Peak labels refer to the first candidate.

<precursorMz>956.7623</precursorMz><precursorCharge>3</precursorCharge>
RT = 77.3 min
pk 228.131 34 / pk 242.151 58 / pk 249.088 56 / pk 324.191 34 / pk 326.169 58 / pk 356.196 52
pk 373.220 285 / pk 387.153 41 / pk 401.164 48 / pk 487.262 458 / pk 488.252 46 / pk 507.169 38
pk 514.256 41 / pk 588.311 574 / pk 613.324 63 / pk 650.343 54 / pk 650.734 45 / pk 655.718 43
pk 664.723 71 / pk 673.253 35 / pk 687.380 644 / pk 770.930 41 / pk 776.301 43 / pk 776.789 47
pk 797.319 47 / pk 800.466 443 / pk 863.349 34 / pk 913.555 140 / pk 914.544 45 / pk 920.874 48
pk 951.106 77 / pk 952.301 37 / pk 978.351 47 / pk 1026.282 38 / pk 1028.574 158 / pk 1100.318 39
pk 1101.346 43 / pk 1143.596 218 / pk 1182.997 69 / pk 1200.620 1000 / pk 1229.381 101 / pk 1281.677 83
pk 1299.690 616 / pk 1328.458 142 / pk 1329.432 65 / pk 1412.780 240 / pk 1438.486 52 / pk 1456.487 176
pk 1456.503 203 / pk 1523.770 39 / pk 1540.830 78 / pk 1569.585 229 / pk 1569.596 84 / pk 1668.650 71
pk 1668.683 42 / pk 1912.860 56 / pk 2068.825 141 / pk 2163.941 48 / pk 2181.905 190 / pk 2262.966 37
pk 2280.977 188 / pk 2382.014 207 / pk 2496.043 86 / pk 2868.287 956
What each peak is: 373.220 [y3] | 487.262 [y4] | 588.311 [y5] | 687.380 [y6] | 800.466 [y7] | 913.555 [y8] | 1028.574 [y9] | 1143.596 [y10] | 1200.620 [y11] | 1299.690 [y12] | 650.343 [y12++] | 1412.780 [y13] | 1540.830 [y14] | 770.930 [y14++] | 249.088 [b2] | 507.169 [b4] | 1229.381 [b8] | 1328.458 [b9] | 1456.503 [b10] | 1569.585 [b11] | 1668.650 [b12] | 2068.825 [b16] | 2181.905 [b17] | 2280.977 [b18] | 2382.014 [b19] | 2496.043 [b20] | 356.196 [y3-NH3] | 1281.677 [y12-H2O] | 1438.486 [b10-H2O] | 2262.966 [b18-H2O] | 2868.287 [precursor] | 242.151 [int QI] | 387.153 [int VGDD] | 401.164 [int GDDL]
Candidates, best first:
1) M(ox)TEEC(gsh)GEQVQIVGDDLLVTNPTR (85%)

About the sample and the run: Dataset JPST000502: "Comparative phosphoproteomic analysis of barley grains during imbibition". Experimental condition: organism: Hordeum vulgare; strain: Golden Promise; material: embryo; extract: phosphopeptide enrichment (HAMMOC, titania). Proteolysis was carried out with trypsin. The spectra were recorded on TripleTOF 5600.